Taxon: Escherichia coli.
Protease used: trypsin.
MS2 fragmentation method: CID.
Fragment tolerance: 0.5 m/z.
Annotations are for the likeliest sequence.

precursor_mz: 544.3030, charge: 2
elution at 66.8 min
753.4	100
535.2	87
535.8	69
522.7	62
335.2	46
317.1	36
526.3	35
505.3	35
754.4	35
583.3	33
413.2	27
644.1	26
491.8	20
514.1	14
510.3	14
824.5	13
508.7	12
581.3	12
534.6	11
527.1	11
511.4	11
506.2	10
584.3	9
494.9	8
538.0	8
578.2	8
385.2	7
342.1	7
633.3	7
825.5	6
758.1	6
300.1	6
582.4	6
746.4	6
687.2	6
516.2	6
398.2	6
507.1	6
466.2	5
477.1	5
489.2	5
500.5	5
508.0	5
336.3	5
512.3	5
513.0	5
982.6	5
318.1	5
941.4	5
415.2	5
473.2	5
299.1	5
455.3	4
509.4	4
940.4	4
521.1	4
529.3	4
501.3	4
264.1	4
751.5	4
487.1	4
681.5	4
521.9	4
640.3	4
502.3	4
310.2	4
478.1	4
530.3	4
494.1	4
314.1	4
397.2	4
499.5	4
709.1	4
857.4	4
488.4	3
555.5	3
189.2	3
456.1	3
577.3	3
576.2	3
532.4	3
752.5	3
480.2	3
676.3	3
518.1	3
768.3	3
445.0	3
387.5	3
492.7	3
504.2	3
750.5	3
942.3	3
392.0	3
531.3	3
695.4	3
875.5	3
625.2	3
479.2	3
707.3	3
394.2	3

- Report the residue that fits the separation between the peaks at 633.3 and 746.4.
  Subtraction gives 113.1, which matches the residue mass of leucine or isoleucine (L/I) (113.1).

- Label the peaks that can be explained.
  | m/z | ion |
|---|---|
| 264.1 | y3 |
| 317.1 | y4-H2O |
| 335.2 | y4 |
| 342.1 | b3 |
| 455.3 | b4 |
| 505.3 | y6 |
| 506.2 | y6 isotope |
| 535.2 | precursor-H2O++ |
| 583.3 | b5 |
| 584.3 | b5 isotope |
| 633.3 | y7 |
| 640.3 | b6 |
| 746.4 | y8 |
| 753.4 | b7 |
| 754.4 | b7 isotope |
| 824.5 | b8 |
| 825.5 | b8 isotope |
| 857.4 | y9-H2O |
| 875.5 | y9 |
| 982.6 | b10 |

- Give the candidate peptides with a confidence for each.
  * VIELQGIAGTS, probability 99%

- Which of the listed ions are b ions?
  b3, b4, b5, b6, b7, b8 and b10.

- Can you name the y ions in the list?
  y3, y4, y6, y7, y8 and y9.

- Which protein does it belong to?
  Ribose import binding protein RbsB (rbsB, P02925), residues 151 to 161.

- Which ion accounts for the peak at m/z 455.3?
  The peak at m/z 455.3 belongs to b4, i.e. the first 4 residues (VIEL), charge 1+.